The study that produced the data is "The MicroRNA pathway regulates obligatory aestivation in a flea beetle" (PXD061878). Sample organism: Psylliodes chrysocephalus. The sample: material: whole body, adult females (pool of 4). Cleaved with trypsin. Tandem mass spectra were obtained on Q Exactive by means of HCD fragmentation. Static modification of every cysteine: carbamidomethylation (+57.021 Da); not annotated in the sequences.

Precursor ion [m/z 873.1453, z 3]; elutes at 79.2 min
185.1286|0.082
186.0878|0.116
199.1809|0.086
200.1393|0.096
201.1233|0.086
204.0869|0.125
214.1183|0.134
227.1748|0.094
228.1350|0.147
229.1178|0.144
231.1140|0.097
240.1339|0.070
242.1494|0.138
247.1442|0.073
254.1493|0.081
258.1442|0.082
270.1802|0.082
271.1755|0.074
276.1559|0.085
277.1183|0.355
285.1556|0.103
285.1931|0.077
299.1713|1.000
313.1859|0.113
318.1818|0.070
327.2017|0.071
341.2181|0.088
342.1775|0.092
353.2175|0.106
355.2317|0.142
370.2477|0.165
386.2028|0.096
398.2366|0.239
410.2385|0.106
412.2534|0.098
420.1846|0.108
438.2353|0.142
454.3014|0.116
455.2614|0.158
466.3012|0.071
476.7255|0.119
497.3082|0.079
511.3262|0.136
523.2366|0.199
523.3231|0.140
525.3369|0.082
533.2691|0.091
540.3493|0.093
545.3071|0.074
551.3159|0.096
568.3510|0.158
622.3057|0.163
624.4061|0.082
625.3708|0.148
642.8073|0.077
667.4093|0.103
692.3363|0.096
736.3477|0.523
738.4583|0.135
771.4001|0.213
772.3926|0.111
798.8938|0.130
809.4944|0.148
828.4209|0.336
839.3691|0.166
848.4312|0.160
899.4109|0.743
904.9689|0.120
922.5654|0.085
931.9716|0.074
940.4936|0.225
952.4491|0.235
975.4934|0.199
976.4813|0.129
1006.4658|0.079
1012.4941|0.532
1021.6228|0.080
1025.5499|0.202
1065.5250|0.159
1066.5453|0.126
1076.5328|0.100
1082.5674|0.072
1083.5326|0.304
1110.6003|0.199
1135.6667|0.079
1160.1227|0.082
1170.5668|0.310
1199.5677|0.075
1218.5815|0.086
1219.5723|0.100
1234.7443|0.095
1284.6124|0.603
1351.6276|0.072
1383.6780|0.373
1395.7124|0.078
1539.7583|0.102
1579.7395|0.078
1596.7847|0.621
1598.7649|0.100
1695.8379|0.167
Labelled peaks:
m/z 185.1286: internal IA
m/z 186.0878: internal GQ
m/z 200.1393: internal QV-CO
m/z 214.1183: internal VN
m/z 228.1350: internal QV
m/z 242.1494: internal GIA
m/z 270.1802: internal VGL
m/z 271.1755: a3+
m/z 285.1556: internal GQV
m/z 299.1713: b3+
m/z 313.1859: internal VVN
m/z 327.2017: internal VGLG
m/z 341.2181: internal GLGI
m/z 342.1775: internal GQVG
m/z 355.2317: internal LGIA
m/z 370.2477: a4+
m/z 386.2028: internal NSAL
m/z 398.2366: b4+
m/z 438.2353: b5-NH3+
m/z 455.2614: b5+
m/z 523.2366: y5+
m/z 533.2691: y10-H2O++
m/z 540.3493: a6+
m/z 551.3159: b6-NH3+
m/z 568.3510: b6+
m/z 622.3057: y6+
m/z 625.3708: b7+
m/z 642.8073: y12++
m/z 692.3363: y13++
m/z 736.3477: y7+
m/z 738.4583: b8+
m/z 798.8938: y16++
m/z 809.4944: b9+
m/z 848.4312: y17++
m/z 899.4109: y8+
m/z 904.9689: y18++
m/z 922.5654: b10+
m/z 931.9716: y19-NH3++
m/z 940.4936: y19++
m/z 1012.4941: y9+
m/z 1021.6228: b11+
m/z 1025.5499: y21++
m/z 1065.5250: y10-H2O+
m/z 1083.5326: y10+
m/z 1110.6003: y23++
m/z 1135.6667: b13+
m/z 1160.1227: y24++
m/z 1170.5668: y11+
m/z 1234.7443: b14+
m/z 1284.6124: y12+
m/z 1383.6780: y13+
m/z 1539.7583: y15+
m/z 1579.7395: y16-NH3+
m/z 1596.7847: y16+
m/z 1695.8379: y17+
Candidate: IGQVGLGIALVGGVVNSALYNVD[-18.0106]GGHR (likely, 80%)
Observed mass: 2616.414 Da